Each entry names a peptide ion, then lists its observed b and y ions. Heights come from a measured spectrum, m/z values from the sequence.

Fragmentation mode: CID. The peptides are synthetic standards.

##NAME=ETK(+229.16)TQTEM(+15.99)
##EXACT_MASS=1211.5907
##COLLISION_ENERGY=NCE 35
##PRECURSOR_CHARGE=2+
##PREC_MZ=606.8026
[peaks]
588.355; I=1.000 <b3>
817.462; I=0.710 <b5>
524.202; I=0.650 <y4>
1047.552; I=0.560 <b7>
918.509; I=0.500 <b6>
542.281; I=0.280 <y7^2>
396.144; I=0.270 <y3>
491.757; I=0.250 <y6^2>
689.403; I=0.190 <b4>
625.250; I=0.160 <y5>
295.096; I=0.110 <y2>
982.508; I=0.090 <y6>
459.758; I=0.070 <b6^2>
231.098; I=0.060 <b2>
409.234; I=0.060 <b5^2>
345.205; I=0.010 <b4^2>

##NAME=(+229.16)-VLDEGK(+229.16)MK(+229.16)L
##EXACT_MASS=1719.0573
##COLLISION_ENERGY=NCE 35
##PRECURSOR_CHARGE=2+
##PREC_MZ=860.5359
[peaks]
616.360; I=1.000 <b7^2>
582.365; I=0.900 <y6^2>
794.989; I=0.840 <b8^2>
557.350; I=0.820 <b3>
1163.722; I=0.700 <y6>
1034.680; I=0.370 <y5>
517.843; I=0.230 <y5^2>
1391.833; I=0.230 <y8>
696.420; I=0.220 <y8^2>
1278.749; I=0.220 <y7>
686.392; I=0.210 <b4>
329.239; I=0.160 <b1>
489.360; I=0.160 <y2>
620.400; I=0.160 <y3>
442.323; I=0.140 <b2>
639.878; I=0.120 <y7^2>
1100.672; I=0.120 <b6>
1231.712; I=0.080 <b7>
977.658; I=0.050 <y4>
743.414; I=0.030 <b5>
550.839; I=0.020 <b6^2>

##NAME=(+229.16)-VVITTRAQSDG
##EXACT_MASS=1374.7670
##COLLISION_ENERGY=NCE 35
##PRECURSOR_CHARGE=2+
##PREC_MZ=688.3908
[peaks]
650.875; I=1.000 <b10^2>
1047.543; I=0.180 <y10>
329.239; I=0.110 <b1>
428.307; I=0.100 <b2>
948.474; I=0.100 <y9>
541.391; I=0.080 <b3>
642.439; I=0.070 <b4>
835.390; I=0.070 <y8>
549.845; I=0.050 <b8^2>
477.194; I=0.040 <y5>
450.297; I=0.030 <b6^2>
593.361; I=0.020 <b9^2>
734.343; I=0.020 <y7>
743.486; I=0.020 <b5>
485.816; I=0.010 <b7^2>
633.295; I=0.010 <y6>

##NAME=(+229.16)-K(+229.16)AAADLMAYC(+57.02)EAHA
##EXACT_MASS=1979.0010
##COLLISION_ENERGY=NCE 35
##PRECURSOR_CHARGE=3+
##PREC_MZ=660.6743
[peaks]
877.455; I=1.000 <b12^2>
841.936; I=0.700 <b11^2>
458.287; I=0.580 <b5^2>
615.868; I=0.390 <b8^2>
697.399; I=0.330 <b9^2>
580.349; I=0.300 <b7^2>
514.829; I=0.160 <b6^2>
777.415; I=0.140 <b10^2>
1065.449; I=0.080 <y9>
227.114; I=0.070 <y2>
587.224; I=0.070 <y5>
821.325; I=0.060 <y7>
750.288; I=0.050 <y6>
298.151; I=0.040 <y3>
400.773; I=0.040 <b4^2>
915.566; I=0.040 <b5>
952.365; I=0.040 <y8>
1230.728; I=0.040 <b8>
365.255; I=0.030 <b3^2>
1393.588; I=0.030 <y13>
329.736; I=0.020 <b2^2>
626.260; I=0.020 <y11^2>
1028.651; I=0.020 <b6>
1159.691; I=0.020 <b7>
294.116; I=0.010 <y5^2>
427.194; I=0.010 <y4>
800.539; I=0.010 <b4>
1180.476; I=0.010 <y10>

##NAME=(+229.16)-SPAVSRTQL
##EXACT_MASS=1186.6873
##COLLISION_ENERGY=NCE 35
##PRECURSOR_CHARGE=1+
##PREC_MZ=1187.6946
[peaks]
1056.600; I=1.000 <b8>
827.494; I=0.780 <b6>
871.500; I=0.780 <y8>
584.361; I=0.650 <b4>
485.292; I=0.420 <b3>
928.541; I=0.330 <b7>
671.393; I=0.310 <b5>
604.341; I=0.120 <y5>
703.410; I=0.100 <y6>
774.447; I=0.080 <y7>
517.309; I=0.050 <y4>
414.255; I=0.020 <b2>

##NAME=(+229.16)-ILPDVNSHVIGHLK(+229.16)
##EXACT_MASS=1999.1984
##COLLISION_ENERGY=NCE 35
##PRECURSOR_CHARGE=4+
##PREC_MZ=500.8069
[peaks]
444.936; I=1.000 <y10^3>
668.418; I=0.760 <b4>
376.276; I=0.400 <y1>
687.901; I=0.390 <b11^2>
489.360; I=0.310 <y2>
617.367; I=0.220 <y9^2>
756.430; I=0.220 <b12^2>
504.623; I=0.190 <b12^3>
456.338; I=0.180 <b2>
560.345; I=0.180 <y8^2>
516.829; I=0.140 <y7^2>
602.848; I=0.140 <b9^2>
411.914; I=0.130 <y9^3>
344.889; I=0.120 <y7^3>
373.899; I=0.110 <y8^3>
398.766; I=0.100 <y5^2>
448.300; I=0.100 <y6^2>
553.391; I=0.100 <b3>
767.486; I=0.100 <b5>
542.317; I=0.080 <b13^3>
659.390; I=0.080 <b10^2>
666.901; I=0.080 <y10^2>
515.630; I=0.070 <y12^3>
796.524; I=0.070 <y5>
313.713; I=0.060 <y3^2>
342.224; I=0.060 <y4^2>
683.440; I=0.060 <y4>
343.254; I=0.050 <b1>
724.415; I=0.050 <y11^2>
245.184; I=0.030 <y2^2>
626.419; I=0.030 <y3>
772.941; I=0.030 <y12^2>
881.529; I=0.030 <b6>
968.561; I=0.030 <b7>
483.279; I=0.020 <y11^3>
895.593; I=0.010 <y6>

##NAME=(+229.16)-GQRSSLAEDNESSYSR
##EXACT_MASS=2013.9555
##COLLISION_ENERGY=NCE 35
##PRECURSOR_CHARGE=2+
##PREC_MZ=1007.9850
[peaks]
1173.606; I=1.000 <b9>
842.364; I=0.890 <y7>
599.278; I=0.250 <y5>
1416.692; I=0.240 <b11>
1058.579; I=0.230 <b8>
957.391; I=0.180 <y8>
920.929; I=0.150 <b15^2>
929.537; I=0.140 <b7>
529.793; I=0.100 <b8^2>
1444.619; I=0.080 <y13>
877.413; I=0.070 <b14^2>
1157.471; I=0.070 <y10>
728.321; I=0.060 <y6>
1357.587; I=0.050 <y12>
512.246; I=0.040 <y4>
571.351; I=0.040 <b3>
708.849; I=0.040 <b11^2>
1840.851; I=0.040 <b15>
658.383; I=0.030 <b4>
858.500; I=0.030 <b6>
1270.555; I=0.030 <y11>
1503.724; I=0.030 <b12>
587.307; I=0.020 <b9^2>
745.415; I=0.020 <b5>
752.365; I=0.020 <b12^2>
425.214; I=0.010 <y3>
864.893; I=0.010 <y15^2>

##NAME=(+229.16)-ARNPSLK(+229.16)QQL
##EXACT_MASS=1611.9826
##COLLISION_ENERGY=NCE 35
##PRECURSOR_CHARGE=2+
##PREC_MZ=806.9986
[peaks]
741.451; I=1.000 <b9^2>
677.422; I=0.460 <b8^2>
1042.646; I=0.330 <y7>
613.393; I=0.180 <b7^2>
745.477; I=0.150 <y4>
1156.689; I=0.140 <y8>
571.351; I=0.130 <b3>
457.308; I=0.090 <b2>
656.899; I=0.070 <y9^2>
668.404; I=0.070 <b4>
868.520; I=0.070 <b6>
858.561; I=0.050 <y5>
1225.778; I=0.040 <b7>
301.207; I=0.030 <b1>
755.436; I=0.030 <b5>
945.593; I=0.020 <y6>
1312.790; I=0.020 <y9>
1353.837; I=0.020 <b8>
521.827; I=0.010 <y7^2>
578.848; I=0.010 <y8^2>

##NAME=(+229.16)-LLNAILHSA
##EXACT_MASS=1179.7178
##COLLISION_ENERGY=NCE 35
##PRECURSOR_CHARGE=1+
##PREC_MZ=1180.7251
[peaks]
867.586; I=1.000 <b6>
754.502; I=0.690 <b5>
1004.645; I=0.580 <b7>
1091.677; I=0.450 <b8>
641.418; I=0.330 <b4>
570.381; I=0.150 <b3>
838.478; I=0.050 <y8>
456.338; I=0.040 <b2>
725.394; I=0.030 <y7>
343.254; I=0.020 <b1>
611.351; I=0.010 <y6>

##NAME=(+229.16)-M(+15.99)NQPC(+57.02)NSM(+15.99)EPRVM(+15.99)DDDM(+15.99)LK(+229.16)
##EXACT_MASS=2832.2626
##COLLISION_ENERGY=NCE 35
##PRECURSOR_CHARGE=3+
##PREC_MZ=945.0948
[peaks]
740.870; I=1.000 <y10^2>
1099.445; I=0.750 <b16^2>
636.395; I=0.500 <y3>
866.449; I=0.500 <y5>
984.418; I=0.500 <b14^2>
1041.931; I=0.500 <b15^2>
1353.543; I=0.500 <b9>
751.422; I=0.250 <y4>
926.904; I=0.250 <b13^2>
1107.989; I=0.250 <y16^2>

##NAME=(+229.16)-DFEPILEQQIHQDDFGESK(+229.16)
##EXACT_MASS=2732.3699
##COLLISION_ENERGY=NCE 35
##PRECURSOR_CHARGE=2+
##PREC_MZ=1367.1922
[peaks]
796.440; I=1.000 <y5>
1291.612; I=0.930 <y9>
911.467; I=0.730 <y6>
621.308; I=0.660 <b3>
1073.572; I=0.570 <b7>
1329.689; I=0.520 <b9>
1442.773; I=0.500 <b10>
1937.944; I=0.440 <b14>
1026.494; I=0.390 <y7>
831.445; I=0.380 <b5>
1195.097; I=0.370 <y18^2>
944.529; I=0.360 <b6>
1822.917; I=0.360 <b13>
1057.042; I=0.340 <y16^2>
1154.553; I=0.340 <y8>
1404.696; I=0.270 <y10>
1201.630; I=0.260 <b8>
1136.042; I=0.220 <b17^2>
463.308; I=0.210 <y2>
649.372; I=0.210 <y4>
1579.832; I=0.210 <b11>
1902.939; I=0.200 <y14>
1707.890; I=0.160 <b12>
718.361; I=0.150 <b4>
1789.855; I=0.150 <y13>
492.266; I=0.130 <b2>
1532.754; I=0.120 <y11>
1660.813; I=0.120 <y12>
592.350; I=0.100 <y3>
951.973; I=0.050 <y14^2>
1008.515; I=0.050 <y15^2>
1179.558; I=0.040 <b18^2>
830.910; I=0.030 <y12^2>
1043.010; I=0.030 <b15^2>
1121.563; I=0.030 <y17^2>
895.431; I=0.020 <y13^2>
969.476; I=0.020 <b14^2>